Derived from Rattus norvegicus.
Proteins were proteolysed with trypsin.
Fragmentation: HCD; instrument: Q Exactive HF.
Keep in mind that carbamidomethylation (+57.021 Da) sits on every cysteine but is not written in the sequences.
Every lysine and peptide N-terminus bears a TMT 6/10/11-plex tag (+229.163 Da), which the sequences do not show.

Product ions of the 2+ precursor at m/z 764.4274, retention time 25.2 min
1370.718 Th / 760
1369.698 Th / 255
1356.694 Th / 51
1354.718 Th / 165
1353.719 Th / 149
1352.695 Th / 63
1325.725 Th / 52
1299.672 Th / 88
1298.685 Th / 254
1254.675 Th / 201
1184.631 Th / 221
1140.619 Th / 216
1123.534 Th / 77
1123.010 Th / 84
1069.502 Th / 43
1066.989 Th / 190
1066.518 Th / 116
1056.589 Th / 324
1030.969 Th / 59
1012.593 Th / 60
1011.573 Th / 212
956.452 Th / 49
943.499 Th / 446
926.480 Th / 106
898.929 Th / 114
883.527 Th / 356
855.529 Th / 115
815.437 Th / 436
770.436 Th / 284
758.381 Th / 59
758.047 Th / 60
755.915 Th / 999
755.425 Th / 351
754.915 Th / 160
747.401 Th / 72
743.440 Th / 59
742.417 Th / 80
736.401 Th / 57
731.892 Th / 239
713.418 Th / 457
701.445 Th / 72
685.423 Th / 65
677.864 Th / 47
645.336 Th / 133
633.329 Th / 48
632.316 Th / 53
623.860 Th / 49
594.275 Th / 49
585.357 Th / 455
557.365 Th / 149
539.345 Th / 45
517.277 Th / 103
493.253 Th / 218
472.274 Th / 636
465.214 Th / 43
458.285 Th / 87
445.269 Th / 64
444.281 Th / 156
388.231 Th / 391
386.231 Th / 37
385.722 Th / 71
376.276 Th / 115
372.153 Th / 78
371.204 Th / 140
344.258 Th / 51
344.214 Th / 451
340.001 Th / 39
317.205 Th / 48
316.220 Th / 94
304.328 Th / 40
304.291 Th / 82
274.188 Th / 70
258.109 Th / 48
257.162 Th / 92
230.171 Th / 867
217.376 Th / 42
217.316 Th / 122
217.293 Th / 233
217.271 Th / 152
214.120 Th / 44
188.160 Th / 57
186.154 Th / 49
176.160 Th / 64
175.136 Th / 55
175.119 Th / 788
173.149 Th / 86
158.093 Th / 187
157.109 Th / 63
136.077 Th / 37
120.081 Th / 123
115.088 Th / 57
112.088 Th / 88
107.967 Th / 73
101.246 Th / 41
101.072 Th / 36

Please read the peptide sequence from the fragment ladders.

The neutral mass is 1526.840 Da for the 2+ precursor at m/z 764.4274.

In the y series, reading runs from the C-terminus and begins at water plus a proton (19.018):
y1 175.119: +156.101 = R
y2 274.188: +99.069 = V
y3 388.231: +114.043 = N
y4 517.277: +129.046 = E
y5 645.336: +128.059 = Q
y7 815.437: +170.101 = a gap that may be A + V, or G + L/I (this step gives no order)
y8 943.499: +128.062 = Q
y9 1056.589: +113.090 = L/I
y10 1184.631: +128.042 = Q
What remains between the final y ion and the whole peptide (MH+)? 343.22 = N with the terminal +229.16

Starting from a proton (1.007), the b series reads from the N-terminus:
b1 344.214: +343.207 = N with the terminal +229.16
b2 472.274: +128.060 = Q
b3 585.357: +113.083 = L/I
b4 713.418: +128.061 = Q
b5 770.436: +57.018 = G
b6 883.527: +113.091 = L/I
b7 1011.573: +128.046 = Q
b8 1140.619: +129.046 = E
b9 1254.675: +114.056 = N
Gap from the last b ion to MH+ - H2O: 255.16 = a gap that may be R + V (this step gives no order)

The match is the peptide NQIQGLQENVR. Its calculated mass is 1526.837 Da. Note that the steps do not separate L from I.

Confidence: high, 99%
Marked peaks:
Imm-Q: 101.072
Imm-R-NH3: 112.088
y1-H2O: 157.109
y1-NH3: 158.093
y1: 175.119
internal-NV: 214.120
tag ion: 230.171
y2-NH3: 257.162
internal-QE: 258.109
y2: 274.188
a1: 316.220
b1: 344.214
y3-NH3: 371.204
internal-QEN: 372.153
y3: 388.231
a2: 444.281
b2: 472.274
y4: 517.277
a3: 557.365
b3: 585.357
y5: 645.336
a4: 685.423
b4: 713.418
precursor-H2O++: 755.425
precursor-NH3++: 755.915
b5: 770.436
y7: 815.437
a6: 855.529
b6: 883.527
y8-NH3: 926.480
y8: 943.499
b7: 1011.573
y9: 1056.589
b8: 1140.619
y10: 1184.631
b9: 1254.675
b10: 1353.719
b10 isotope: 1354.718